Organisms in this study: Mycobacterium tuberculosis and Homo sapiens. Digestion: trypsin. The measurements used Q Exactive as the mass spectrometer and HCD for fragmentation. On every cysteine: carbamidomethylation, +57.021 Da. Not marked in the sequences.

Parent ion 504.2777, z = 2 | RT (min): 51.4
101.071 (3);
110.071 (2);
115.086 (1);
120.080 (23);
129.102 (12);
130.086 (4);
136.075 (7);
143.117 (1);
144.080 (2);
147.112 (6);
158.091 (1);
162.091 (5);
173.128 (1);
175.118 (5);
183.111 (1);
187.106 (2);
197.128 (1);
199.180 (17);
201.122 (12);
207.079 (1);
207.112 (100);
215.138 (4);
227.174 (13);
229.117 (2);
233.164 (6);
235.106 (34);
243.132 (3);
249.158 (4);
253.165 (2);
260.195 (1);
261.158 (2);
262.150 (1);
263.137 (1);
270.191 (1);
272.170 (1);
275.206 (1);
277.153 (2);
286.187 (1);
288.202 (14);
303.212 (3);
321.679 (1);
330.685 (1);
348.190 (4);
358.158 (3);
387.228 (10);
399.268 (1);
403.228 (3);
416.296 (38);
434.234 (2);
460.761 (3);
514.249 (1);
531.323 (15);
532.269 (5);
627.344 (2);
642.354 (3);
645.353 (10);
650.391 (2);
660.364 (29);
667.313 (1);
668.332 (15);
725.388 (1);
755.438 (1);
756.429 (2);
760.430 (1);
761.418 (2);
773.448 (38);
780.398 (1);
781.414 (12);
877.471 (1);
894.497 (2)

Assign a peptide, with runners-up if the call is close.
SFLEDIRK
P(correct): 99%

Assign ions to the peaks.
mz,ion
120.080,imm F
129.102,y1-H2O
130.086,y1-NH3
147.112,y1
201.122,internal DI-CO
207.112,a2
215.138,internal LE-CO
229.117,internal DI
233.164,internal FL-CO
235.106,b2
243.132,internal LE
261.158,internal FL
270.191,internal IR
286.187,y2-NH3
303.212,y2
321.679,y5-H2O^2
330.685,y5^2
348.190,b3
358.158,internal LED
387.228,y6^2
399.268,y3-NH3
416.296,y3
460.761,y7^2
531.323,y4
642.354,y5-H2O
660.364,y5
755.438,y6-H2O
773.448,y6

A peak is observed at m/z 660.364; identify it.
For m/z 660.364, the assignment is y5: the last 5 residues (EDIRK), charge 1+.

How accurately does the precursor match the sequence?
The computed m/z is 504.2796; the error is therefore -3.9 ppm.